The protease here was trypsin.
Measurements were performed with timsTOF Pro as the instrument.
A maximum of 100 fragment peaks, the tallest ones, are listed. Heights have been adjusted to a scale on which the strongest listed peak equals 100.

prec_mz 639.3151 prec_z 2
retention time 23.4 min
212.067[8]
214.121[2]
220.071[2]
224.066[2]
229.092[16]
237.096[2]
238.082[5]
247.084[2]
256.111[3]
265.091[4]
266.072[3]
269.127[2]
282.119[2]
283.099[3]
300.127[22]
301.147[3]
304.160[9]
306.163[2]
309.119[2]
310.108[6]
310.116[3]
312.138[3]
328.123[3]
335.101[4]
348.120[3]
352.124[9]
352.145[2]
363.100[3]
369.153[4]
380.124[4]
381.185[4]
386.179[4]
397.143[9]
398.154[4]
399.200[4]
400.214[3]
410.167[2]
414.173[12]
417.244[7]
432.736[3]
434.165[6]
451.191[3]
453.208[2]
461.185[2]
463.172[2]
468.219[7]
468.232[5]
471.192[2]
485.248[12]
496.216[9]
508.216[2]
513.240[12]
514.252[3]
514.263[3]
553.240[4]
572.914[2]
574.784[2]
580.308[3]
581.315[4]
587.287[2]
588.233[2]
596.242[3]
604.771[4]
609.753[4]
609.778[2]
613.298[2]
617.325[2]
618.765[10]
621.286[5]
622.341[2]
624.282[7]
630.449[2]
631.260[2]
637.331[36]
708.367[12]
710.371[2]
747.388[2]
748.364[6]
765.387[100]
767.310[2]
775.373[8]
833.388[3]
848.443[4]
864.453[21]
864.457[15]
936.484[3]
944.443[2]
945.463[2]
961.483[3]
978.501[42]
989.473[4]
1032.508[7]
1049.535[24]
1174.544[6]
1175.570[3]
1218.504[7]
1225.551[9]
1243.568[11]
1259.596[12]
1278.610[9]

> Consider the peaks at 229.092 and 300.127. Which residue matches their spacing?
The match is alanine (A): gap 71.035, residue mass 71.037.

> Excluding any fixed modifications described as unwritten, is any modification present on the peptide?
None to report.

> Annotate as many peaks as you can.
304.160: y2 +ER
417.244: y3 +I
580.308: y4 +Y
637.331: y5 +G
708.367: y6 +A
765.387: y7 +G
864.457: y8 +V
432.736: y8(2+)
978.501: y9 +N
1049.535: y10 +A
229.092: b2 +NN
300.127: b3 +A
414.173: b4 +N
513.240: b5 +V
400.214: y3-NH3
748.364: y7-NH3
1032.508: y10-NH3
212.067: b2-NH3
282.119: b3-H2O
397.143: b4-NH3
496.216: b5-NH3
553.240: b6-NH3
386.179: a4
485.248: a5
399.200: int. NANV

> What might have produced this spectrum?
NNANVGAGYIER (99%)

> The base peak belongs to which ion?
mz=765.387; ion=y7; description=the last 7 residues (GAGYIER), charge 1+

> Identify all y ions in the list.
y2, y3, y4, y5, y6, y7, y8, y9 and y10.